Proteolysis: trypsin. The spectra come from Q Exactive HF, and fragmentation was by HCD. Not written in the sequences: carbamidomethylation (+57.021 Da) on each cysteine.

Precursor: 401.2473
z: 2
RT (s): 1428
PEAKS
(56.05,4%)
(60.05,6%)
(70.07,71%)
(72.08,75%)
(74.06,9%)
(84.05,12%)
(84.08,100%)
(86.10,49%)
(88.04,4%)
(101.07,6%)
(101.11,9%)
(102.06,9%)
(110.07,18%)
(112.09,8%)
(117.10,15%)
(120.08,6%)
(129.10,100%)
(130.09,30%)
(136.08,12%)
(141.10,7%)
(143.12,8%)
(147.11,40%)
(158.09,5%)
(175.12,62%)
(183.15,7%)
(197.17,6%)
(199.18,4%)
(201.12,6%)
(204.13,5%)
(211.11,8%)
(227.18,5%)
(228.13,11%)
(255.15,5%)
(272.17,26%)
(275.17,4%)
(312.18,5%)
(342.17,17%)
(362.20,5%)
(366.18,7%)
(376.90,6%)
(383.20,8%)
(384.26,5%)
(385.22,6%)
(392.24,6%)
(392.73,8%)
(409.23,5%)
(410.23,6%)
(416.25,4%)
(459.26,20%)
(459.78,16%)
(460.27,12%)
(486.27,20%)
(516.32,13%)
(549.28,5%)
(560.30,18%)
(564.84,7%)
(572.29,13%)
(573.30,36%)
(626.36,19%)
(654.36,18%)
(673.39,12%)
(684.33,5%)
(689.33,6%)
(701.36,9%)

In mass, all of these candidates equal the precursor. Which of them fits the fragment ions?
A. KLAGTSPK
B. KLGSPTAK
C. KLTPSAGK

Option C.

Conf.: very high
Assigned peaks: imm. S 60.05 | imm. P 70.07 | imm. T 74.06 | imm. K-NH3 84.08 | imm. L/I 86.10 | a1 101.11 | y1-H2O 129.10 | y1-NH3 130.09 | y1 147.11 | y2 204.13 | y3 275.17 | y4 362.20 | precursor-H2O 2+ 392.24 | precursor-NH3 2+ 392.73 | y5 459.26 | y6 560.30 | y7 673.39